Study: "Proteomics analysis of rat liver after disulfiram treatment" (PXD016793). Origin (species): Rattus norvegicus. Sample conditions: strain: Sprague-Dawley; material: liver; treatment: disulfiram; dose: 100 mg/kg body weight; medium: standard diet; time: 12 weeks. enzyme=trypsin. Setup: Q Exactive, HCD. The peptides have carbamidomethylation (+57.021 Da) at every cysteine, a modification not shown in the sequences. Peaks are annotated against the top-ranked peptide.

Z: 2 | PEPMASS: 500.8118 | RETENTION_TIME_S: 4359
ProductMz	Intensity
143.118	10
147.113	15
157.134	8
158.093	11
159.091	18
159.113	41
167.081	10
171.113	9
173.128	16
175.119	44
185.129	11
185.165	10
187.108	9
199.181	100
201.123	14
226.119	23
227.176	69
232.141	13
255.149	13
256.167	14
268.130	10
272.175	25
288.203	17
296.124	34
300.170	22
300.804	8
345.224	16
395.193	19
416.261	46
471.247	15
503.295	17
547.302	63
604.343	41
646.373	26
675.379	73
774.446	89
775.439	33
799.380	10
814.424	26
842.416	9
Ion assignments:
m/z 175.119: y(1) +R
m/z 416.261: y(4) +VAA
m/z 503.295: y(5) +S
m/z 604.343: y(6) +T
m/z 675.379: y(7) +A
m/z 774.446: y(8) +V
m/z 227.176: b(2) +LL
m/z 158.093: y(1)-NH3
m/z 300.170: y(3)-NH3
m/z 199.181: a(2)
m/z 143.118: int VA-CO
m/z 159.113: int SV-CO
m/z 171.113: int VA
m/z 187.108: int SV
Shortlist: {"LLVATSVAAR": "99%"}
Mods: none | Molecular formula: C44H81N13O13 | Calculated mass: 999.6077 Da | Mass error: +1.4 ppm | Bonds covered: 6 of 9 | Species: Rattus norvegicus | Residues the ladder does not order: V7-A9